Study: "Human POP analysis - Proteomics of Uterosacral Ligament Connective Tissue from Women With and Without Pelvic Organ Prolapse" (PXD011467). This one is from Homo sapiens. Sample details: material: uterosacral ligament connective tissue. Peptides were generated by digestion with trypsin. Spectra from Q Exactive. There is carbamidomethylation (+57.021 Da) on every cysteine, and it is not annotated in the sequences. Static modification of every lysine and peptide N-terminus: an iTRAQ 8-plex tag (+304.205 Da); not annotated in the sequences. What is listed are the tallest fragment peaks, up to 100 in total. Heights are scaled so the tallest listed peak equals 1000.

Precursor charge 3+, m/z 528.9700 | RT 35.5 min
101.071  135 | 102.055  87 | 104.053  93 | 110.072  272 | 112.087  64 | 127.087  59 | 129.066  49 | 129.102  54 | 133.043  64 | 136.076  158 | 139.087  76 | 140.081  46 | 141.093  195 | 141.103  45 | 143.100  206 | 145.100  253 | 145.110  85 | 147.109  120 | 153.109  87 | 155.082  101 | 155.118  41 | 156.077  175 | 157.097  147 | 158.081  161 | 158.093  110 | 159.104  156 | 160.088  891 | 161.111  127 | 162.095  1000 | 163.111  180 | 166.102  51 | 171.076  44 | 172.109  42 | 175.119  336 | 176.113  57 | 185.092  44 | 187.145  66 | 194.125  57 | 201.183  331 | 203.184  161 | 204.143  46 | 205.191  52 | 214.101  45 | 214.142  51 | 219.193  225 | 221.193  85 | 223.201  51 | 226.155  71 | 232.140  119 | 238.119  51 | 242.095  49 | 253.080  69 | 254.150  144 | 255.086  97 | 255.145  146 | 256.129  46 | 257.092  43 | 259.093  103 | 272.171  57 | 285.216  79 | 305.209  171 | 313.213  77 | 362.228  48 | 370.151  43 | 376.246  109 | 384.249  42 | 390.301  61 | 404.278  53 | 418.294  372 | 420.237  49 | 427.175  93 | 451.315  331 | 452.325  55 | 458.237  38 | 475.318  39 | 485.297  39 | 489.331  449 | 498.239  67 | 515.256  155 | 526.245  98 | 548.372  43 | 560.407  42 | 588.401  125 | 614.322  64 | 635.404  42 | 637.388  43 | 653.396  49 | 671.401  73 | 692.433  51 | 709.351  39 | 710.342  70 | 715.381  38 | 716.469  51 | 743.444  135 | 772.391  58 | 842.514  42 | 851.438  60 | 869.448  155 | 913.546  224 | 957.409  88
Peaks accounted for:
ion	m/z
y1 +R	175.119
y2 +G	232.140
y4 +PQ(+0.98)	458.237
y5 +G	515.256
y6 +V	614.322
y7 +T	715.381
y8 +G	772.391
y9 +P	869.448
b1 +I	418.294
b2 +A	489.331
b3 +V	588.401
b4 +Q	716.469
y1-NH3	158.093
y5-NH3	498.239
y9-H2O	851.438
a1	390.301
a3	560.407
imm. Q	101.071
imm. R-NH3	112.087
Candidate peptides:
- IAVQPGTVGPQ(+0.98)GR (confidence 98%)
PTMs: deamidation on Q11; Elemental formula: C62[13C]7H117N20[15N]O21; Mass error: -3.6 ppm; Cleavages seen: 11 of 12; Protein match: Collagen alpha-2(IV) chain (COL4A2, P08572); Organism: Homo sapiens; Measured neutral mass: 1583.888 Da; Residues whose order the peaks leave open: P10-Q11